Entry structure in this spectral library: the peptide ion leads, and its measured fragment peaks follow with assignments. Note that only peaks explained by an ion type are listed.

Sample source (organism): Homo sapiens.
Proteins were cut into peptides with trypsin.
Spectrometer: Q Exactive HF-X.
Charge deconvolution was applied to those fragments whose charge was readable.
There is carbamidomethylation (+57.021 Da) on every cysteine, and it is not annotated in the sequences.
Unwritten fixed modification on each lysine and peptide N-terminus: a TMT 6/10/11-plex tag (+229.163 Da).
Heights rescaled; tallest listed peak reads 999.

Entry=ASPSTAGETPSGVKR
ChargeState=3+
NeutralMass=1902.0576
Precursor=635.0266
| mz | RA | ion |
| ----- | ----- | ----- |
| 1903.0651 | 999 | parent |
| 230.1700 | 156 | cleaved tag |
| 872.5516 | 148 | y6 |
| 973.5994 | 138 | y7 |
| 1515.8315 | 133 | y13 |
| 1602.8661 | 93 | y14 |
| 388.2389 | 80 | b2 |
| 930.4724 | 64 | b8 |
| 175.1189 | 58 | y1 |
| 855.5237 | 56 | y6-NH3 |
| 301.2067 | 54 | b1 |
| 1159.6606 | 48 | y9 |
| 673.3718 | 34 | b5 |
| 655.3605 | 34 | b5-H2O |
| 1031.5211 | 31 | b9 |
| 273.2120 | 28 | a1 |
| 360.2443 | 27 | a2 |
| 902.4777 | 27 | a8 |
| 1230.7000 | 27 | y10 |
| 801.4309 | 26 | b7 |
| 744.4104 | 23 | b6 |
| 572.3254 | 21 | b4 |
| 1418.7784 | 19 | y12 |
| 102.0548 | 18 | imm(E) |
| 726.3982 | 16 | b6-H2O |
| 758.4713 | 14 | y5-NH3 |
| 515.3512 | 11 | y2-NH3 |
END
Estimated confidence: 99%

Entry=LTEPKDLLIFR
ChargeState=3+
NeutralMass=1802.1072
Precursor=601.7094
| mz | RA | ion |
| ----- | ----- | ----- |
| 1803.1219 | 999 | parent |
| 230.1700 | 948 | cleaved tag |
| 175.1189 | 529 | y1 |
| 1142.6793 | 347 | b6 |
| 120.0807 | 322 | imm(F) |
| 1368.8486 | 240 | b8 |
| 1255.7653 | 240 | b7 |
| 343.2539 | 235 | b1 |
| 661.4370 | 182 | y5 |
| 1230.7759 | 173 | y8 |
| 315.2590 | 166 | a1 |
| 435.2711 | 157 | y3 |
| 1460.8667 | 136 | y10 |
| 305.1605 | 129 | y2-NH3 |
| 573.3467 | 106 | b3 |
| 158.0923 | 95 | y1-NH3 |
| 1481.9312 | 67 | b9 |
| 102.0548 | 50 | imm(E) |
| 1340.8542 | 48 | a8 |
| 444.3019 | 45 | b2 |
| 112.0868 | 45 | imm(R-NH3) |
| 322.1869 | 43 | y2 |
END
Estimated confidence: 99%

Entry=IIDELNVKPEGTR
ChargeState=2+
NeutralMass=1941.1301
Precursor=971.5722
| mz | RA | ion |
| ----- | ----- | ----- |
| 1942.1384 | 999 | parent |
| 230.1702 | 300 | cleaved tag |
| 343.2541 | 156 | b1 |
| 1371.7791 | 149 | y10 |
| 571.3652 | 136 | b3 |
| 1599.8879 | 107 | y12 |
| 315.2593 | 95 | a1 |
| 333.1880 | 87 | y3 |
| 559.2836 | 82 | y5 |
| 1383.8608 | 67 | b8 |
| 1486.8052 | 64 | y11 |
| 700.4083 | 54 | b4 |
| 456.3377 | 50 | b2 |
| 927.5326 | 49 | b6 |
| 1242.7349 | 43 | y9 |
| 175.1190 | 35 | y1 |
| 813.4955 | 33 | b5 |
| 1129.6534 | 33 | y8 |
| 916.5419 | 27 | y6 |
| 1026.6044 | 23 | b7 |
| 962.5669 | 23 | parent-H2O++ |
| 1015.6105 | 15 | y7 |
| 621.8717 | 13 | y9++ |
| 1469.7805 | 11 | y11-NH3 |
| 672.4144 | 11 | a4 |
| 542.2566 | 11 | y5-NH3 |
| 899.5224 | 11 | y6-NH3 |
| 1582.8640 | 10 | y12-NH3 |
| 1609.9565 | 10 | b10 |
END
Estimated confidence: 99%

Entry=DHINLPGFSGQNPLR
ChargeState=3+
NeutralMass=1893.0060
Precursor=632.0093
| mz | RA | ion |
| ----- | ----- | ----- |
| 709.3830 | 999 | b4 |
| 482.2556 | 747 | b2 |
| 1072.5529 | 503 | y10 |
| 595.3401 | 287 | b3 |
| 975.4992 | 260 | y9 |
| 230.1700 | 258 | cleaved tag |
| 771.4106 | 202 | y7 |
| 175.1189 | 153 | y1 |
| 681.3881 | 142 | a4 |
| 155.0815 | 133 | internal-PG |
| 454.2609 | 114 | a2 |
| 120.0807 | 105 | imm(F) |
| 684.3784 | 105 | y6 |
| 385.2557 | 102 | y3 |
| 567.3455 | 95 | a3 |
| 241.6315 | 80 | b2++ |
| 368.2292 | 80 | y3-NH3 |
| 110.0712 | 78 | imm(H) |
| 794.4725 | 71 | a5 |
| 822.4673 | 50 | b5 |
| 1055.5295 | 46 | y10-NH3 |
| 918.4788 | 41 | y8 |
| 411.7369 | 38 | b5++ |
| 499.2997 | 37 | y4 |
| 302.1498 | 36 | internal-PGF |
| 346.1859 | 28 | b4-H2O++ |
| 158.0922 | 28 | y1-NH3 |
| 464.2443 | 24 | b2-H2O |
END
Estimated confidence: 99%

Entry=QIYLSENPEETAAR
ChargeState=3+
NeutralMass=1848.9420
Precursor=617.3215
| mz | RA | ion |
| ----- | ----- | ----- |
| 471.3131 | 999 | b2 |
| 773.3790 | 966 | y7 |
| 634.3768 | 912 | b3 |
| 358.2287 | 751 | b1 |
| 136.0758 | 562 | imm(Y) |
| 230.1703 | 550 | cleaved tag |
| 547.2836 | 409 | y5 |
| 676.3260 | 362 | y6 |
| 175.1191 | 347 | y1 |
| 747.4609 | 335 | b4 |
| 418.2406 | 282 | y4 |
| 102.0549 | 188 | imm(E) |
| 834.4931 | 181 | b5 |
| 816.4828 | 168 | b5-H2O |
| 658.3166 | 160 | y6-H2O |
| 606.3822 | 140 | a3 |
| 443.3181 | 127 | a2 |
END
Estimated confidence: 99%